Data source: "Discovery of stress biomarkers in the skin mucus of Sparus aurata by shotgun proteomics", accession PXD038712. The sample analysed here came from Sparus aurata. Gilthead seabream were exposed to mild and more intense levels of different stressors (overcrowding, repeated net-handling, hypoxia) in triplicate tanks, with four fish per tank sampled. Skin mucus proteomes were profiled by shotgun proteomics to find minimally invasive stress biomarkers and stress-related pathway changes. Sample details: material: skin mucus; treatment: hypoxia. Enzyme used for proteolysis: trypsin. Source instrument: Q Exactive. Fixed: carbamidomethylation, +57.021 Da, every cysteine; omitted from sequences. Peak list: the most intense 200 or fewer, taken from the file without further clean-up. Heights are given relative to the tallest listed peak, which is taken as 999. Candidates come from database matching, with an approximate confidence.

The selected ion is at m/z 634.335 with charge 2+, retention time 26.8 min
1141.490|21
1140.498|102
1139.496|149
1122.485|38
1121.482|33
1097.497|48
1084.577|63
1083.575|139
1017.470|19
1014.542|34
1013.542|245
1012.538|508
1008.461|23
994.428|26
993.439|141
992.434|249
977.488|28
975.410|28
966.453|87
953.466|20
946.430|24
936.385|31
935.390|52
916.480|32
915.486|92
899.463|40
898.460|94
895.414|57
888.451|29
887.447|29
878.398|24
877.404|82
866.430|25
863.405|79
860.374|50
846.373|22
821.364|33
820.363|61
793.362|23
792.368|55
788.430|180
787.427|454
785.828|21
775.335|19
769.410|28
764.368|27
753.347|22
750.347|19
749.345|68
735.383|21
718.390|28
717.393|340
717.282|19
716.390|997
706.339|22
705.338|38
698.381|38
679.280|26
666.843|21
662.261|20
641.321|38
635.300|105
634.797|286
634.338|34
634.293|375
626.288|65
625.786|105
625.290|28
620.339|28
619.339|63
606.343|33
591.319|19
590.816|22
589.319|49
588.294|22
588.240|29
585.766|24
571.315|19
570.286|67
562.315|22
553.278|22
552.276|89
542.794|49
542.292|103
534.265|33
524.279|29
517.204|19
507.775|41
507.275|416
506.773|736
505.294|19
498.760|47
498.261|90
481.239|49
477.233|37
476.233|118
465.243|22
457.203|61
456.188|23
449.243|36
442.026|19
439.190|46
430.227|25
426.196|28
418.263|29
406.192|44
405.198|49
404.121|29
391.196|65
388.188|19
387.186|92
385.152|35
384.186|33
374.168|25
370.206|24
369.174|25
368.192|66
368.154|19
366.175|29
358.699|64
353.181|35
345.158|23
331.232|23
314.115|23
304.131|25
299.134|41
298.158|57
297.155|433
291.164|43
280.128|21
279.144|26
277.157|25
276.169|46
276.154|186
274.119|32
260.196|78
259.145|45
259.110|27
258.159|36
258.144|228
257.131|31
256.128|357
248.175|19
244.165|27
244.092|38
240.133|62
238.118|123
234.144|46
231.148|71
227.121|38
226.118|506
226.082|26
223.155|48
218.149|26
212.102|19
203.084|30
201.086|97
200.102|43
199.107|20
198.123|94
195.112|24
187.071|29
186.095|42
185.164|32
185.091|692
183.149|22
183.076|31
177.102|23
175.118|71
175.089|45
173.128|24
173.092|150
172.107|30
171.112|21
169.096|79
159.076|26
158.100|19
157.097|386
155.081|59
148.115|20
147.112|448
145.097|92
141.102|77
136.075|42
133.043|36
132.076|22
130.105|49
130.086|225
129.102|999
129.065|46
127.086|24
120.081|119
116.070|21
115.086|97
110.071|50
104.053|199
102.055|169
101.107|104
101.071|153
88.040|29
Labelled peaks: {"147.112": "y1+", "260.196": "y2+", "331.232": "y3+", "418.263": "y4+", "505.294": "y5+", "562.315": "y6+", "619.339": "y7+", "716.390": "y8+", "358.699": "y8++", "787.427": "y9+", "915.486": "y10+", "1012.538": "y11+", "506.773": "y11++", "1083.575": "y12+", "542.292": "y12++", "590.816": "y13++", "185.091": "b2+", "256.128": "b3+", "353.181": "b4+", "481.239": "b5+", "552.276": "b6+", "1008.461": "b12+", "129.102": "y1-H2O+", "130.086": "y1-NH3+", "698.381": "y8-H2O+", "769.410": "y9-H2O+", "898.460": "y10-NH3+", "449.243": "y10-H2O++", "498.261": "y11-NH3++", "238.118": "b3-H2O+", "534.265": "b6-H2O+", "157.097": "a2+", "524.279": "a6+", "634.338": "p++", "127.086": "PG-CO internal", "141.102": "PA-CO internal", "155.081": "PG internal", "159.076": "SA internal", "169.096": "PA internal", "172.107": "QA-CO internal", "198.123": "PQ-CO internal", "200.102": "QA internal", "212.102": "PGG internal", "226.118": "PQ internal", "297.155": "APQ internal", "299.134": "PGGS internal", "368.192": "APQA internal", "457.203": "PGGSSA internal", "465.243": "PAPQA internal", "101.071": "immonium Q", "101.107": "immonium K", "130.105": "y1-H2O+ isotope", "148.115": "y1+ isotope", "158.100": "a2+ isotope", "186.095": "b2+ isotope", "227.121": "PQ internal isotope", "257.131": "b3+ isotope", "298.158": "APQ internal isotope", "498.760": "y11-NH3++ isotope", "507.275": "y11++ isotope", "507.775": "y11++ 2nd isotope", "542.794": "y12++ isotope", "553.278": "b6+ isotope", "591.319": "y13++ isotope", "620.339": "y7+ isotope", "717.393": "y8+ isotope", "718.390": "y8+ 2nd isotope", "788.430": "y9+ isotope", "899.463": "y10-NH3+ isotope", "1013.542": "y11+ isotope", "1014.542": "y11+ 2nd isotope", "1084.577": "y12+ isotope"}
Match: SPAPQAPGGSSALK
Probability: 99%
Modifications: none; Monoisotopic mass: 1266.6568 Da; Matched intensity: 61%; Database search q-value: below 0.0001; Neutral mass: 1266.655 Da